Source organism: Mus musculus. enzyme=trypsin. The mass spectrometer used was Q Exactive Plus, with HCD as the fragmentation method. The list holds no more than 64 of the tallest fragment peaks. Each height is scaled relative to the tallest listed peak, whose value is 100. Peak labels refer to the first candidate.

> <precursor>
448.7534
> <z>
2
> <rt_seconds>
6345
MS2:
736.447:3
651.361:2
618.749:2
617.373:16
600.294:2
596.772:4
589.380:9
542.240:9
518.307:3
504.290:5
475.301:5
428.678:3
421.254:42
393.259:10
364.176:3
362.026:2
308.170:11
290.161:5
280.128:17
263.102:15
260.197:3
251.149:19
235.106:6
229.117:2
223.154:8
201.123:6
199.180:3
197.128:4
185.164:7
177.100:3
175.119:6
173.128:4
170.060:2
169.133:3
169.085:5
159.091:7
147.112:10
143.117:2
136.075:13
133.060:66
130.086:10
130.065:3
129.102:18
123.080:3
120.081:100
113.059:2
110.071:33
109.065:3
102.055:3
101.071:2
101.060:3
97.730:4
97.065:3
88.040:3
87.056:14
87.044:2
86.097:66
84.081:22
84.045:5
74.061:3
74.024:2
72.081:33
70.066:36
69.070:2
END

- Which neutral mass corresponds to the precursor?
  Applying (m/z − 1.00728) × 2 yields 895.492 Da.

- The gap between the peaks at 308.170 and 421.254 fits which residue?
  The gap is 113.084, which matches leucine or isoleucine (L/I), residue mass 113.084.

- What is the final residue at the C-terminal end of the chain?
  Asparagine (N)

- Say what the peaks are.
  imm P	70.066
imm V	72.081
imm L/I	86.097
imm N	87.056
imm H	110.071
imm F	120.081
y1	133.060
int(PV-CO)	169.133
int(PV)	197.128
a2	223.154
b2	251.149
y2-NH3	263.102
y2	280.128
b3-H2O	290.161
b3	308.170
a4	393.259
b4	421.254
b5	518.307
a6	589.380
b6	617.373

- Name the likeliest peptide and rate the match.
  HLGLPVFN
Estimated probability: 98%

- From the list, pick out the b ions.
  b2, b3, b4, b5 and b6.

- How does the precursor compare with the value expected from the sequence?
  Error +0.7 ppm vs. calculated m/z 448.7531.

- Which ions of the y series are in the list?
  y1 and y2.